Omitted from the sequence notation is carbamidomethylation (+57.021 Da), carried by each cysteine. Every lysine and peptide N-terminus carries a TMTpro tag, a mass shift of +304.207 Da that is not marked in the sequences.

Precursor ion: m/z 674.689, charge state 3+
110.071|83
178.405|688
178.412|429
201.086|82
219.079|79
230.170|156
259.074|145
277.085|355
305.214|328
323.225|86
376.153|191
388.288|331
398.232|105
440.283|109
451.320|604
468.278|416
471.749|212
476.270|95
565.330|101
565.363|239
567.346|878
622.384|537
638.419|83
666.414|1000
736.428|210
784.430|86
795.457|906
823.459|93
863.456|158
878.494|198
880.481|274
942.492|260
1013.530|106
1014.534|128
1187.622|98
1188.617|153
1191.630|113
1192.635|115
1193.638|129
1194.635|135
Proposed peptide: YVVEM(+15.99)AEGSNGNK
Confidence: firm, 99%
PTMs: oxidation on M5
Elemental formula: C74[13C]14H142N18[15N]4O29S
Bond coverage: 12 of 12
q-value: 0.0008
From protein: Fibronectin type-III domain-containing protein 3A (FNDC3A, Q9Y2H6)
Residues: 599-611
Observed mass: 2021.045 Da
Order not shown by the fragments: none
Fragment assignments:
451.320: y1
565.363: y2
622.384: y3
736.428: y4
823.459: y5
880.481: y6
468.278: b1
567.346: b2
666.414: b3
795.457: b4
942.492: b5
1013.530: b6
863.456: y6-NH3
878.494: b5-CH4SO
440.283: a1
638.419: a3
201.086: AE internal
219.079: M(+15.99)A internal
259.074: EM(+15.99)-H2O internal
277.085: EM(+15.99) internal
376.153: VEM(+15.99) internal
305.214: tag ion
1014.534: b6+i

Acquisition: The specimen is from Homo sapiens. Recorded for this sample: strain: HCT116; material: cell lysate; extract: soluble fraction after 48-58 °C heat gradient; multiplexed treatments: water control, O-acetyl-ADP-ribose, ADP-ribose, nicotinamide, NAD, AMP (1 mM each). Digested with trypsin. Instrument = Orbitrap Fusion Lumos; fragmentation = HCD.